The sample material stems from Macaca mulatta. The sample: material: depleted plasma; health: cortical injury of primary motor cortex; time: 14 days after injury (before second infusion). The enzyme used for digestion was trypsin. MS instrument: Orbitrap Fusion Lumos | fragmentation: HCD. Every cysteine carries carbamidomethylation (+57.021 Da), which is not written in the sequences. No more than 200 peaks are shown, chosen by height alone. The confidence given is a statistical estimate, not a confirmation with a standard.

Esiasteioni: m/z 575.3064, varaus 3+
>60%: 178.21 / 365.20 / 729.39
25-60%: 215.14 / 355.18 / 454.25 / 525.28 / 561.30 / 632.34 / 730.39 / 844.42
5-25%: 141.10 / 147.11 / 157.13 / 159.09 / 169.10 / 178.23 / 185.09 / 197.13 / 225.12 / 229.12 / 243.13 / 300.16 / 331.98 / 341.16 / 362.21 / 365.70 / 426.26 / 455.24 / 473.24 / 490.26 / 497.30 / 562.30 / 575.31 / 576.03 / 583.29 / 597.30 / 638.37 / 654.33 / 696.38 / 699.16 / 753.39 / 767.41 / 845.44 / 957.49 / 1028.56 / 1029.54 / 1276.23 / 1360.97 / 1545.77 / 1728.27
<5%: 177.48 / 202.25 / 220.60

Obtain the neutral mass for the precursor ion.
1722.897 Da, which is the difference m/z − 1.00728 multiplied by 3.

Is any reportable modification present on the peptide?
No reportable modification.

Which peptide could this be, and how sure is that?
#1 EIPAWVALDPAAQNTK, probability 0.99

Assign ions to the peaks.
141.10 -> int PA-CO | 147.11 -> y1 | 159.09 -> imm W | 169.10 -> int PA | 215.14 -> a2 | 225.12 -> b2-H2O | 229.12 -> int LD | 243.13 -> b2 | 300.16 -> int ALD | 355.18 -> int PAW | 362.21 -> y3 | 365.20 -> y7++ | 365.70 -> y7++ 13C | 454.25 -> int PAWV | 473.24 -> y4-NH3 | 490.26 -> y4 | 525.28 -> int PAWVA | 561.30 -> y5 | 562.30 -> y5 13C | 575.31 -> precursor+++ | 583.29 -> int PAAQNT | 597.30 -> b5 | 632.34 -> y6 | 638.37 -> int PAWVAL | 696.38 -> b6 | 729.39 -> y7 | 730.39 -> y7 13C | 767.41 -> b7 | 844.42 -> y8 | 957.49 -> y9

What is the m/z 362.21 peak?
m/z 362.21 = y3; the last 3 residues (NTK), charge 1+.

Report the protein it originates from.
Zinc-alpha-2-glycoprotein (AZGP1, F6YWS9), residues 150 to 165.

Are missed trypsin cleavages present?
Missed sites: 0.